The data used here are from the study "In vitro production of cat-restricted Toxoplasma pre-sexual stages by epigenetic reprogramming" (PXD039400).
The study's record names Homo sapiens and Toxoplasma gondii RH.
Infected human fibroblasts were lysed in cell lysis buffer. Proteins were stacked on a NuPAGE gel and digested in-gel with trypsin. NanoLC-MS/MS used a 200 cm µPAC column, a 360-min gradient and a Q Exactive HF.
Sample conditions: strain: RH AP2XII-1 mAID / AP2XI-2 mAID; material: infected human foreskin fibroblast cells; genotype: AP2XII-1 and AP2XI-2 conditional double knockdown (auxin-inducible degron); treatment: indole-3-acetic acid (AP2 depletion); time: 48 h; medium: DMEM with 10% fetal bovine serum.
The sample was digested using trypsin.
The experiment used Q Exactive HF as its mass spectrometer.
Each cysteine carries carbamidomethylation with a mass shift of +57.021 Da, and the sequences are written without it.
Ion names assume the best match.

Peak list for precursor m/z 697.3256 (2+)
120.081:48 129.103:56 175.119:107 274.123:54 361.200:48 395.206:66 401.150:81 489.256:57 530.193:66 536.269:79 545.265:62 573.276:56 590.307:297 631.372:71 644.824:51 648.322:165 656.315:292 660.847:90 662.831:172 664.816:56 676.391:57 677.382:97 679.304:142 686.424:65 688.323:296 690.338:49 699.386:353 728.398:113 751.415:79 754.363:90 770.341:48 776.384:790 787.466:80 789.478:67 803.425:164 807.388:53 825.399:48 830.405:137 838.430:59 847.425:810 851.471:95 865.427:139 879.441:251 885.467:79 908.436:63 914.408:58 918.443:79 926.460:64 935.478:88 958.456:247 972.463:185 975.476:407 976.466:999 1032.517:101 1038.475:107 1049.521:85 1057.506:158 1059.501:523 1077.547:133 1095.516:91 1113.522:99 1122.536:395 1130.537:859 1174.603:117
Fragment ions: y7+ (976.466) | y9-CH4SO+ (1130.537) | y6+ (847.425) | y5+ (776.384) | y8-CH4SO+ (1059.501) | y4+ (590.307) | precursor-H2O++ (688.323) | y7-H2O+ (958.456) | y6-NH3+ (830.405) | y1+ (175.119) | b4-NH3+ (401.150) | b5-NH3+ (530.193) | y3+ (489.256) | y4-NH3+ (573.276) | y2+ (361.200)
Best hit: QAAM[Oxidation]EAWTQWR - high
Mods: oxidation on M4; Chemical formula: C61H88N18O18S; Precursor error: +8.7 ppm; Share of listed intensity explained: 49%; Cleavages seen: 7 of 10; From protein: p97 protein (BN1205_055600, B9QIN9); Location: 199-209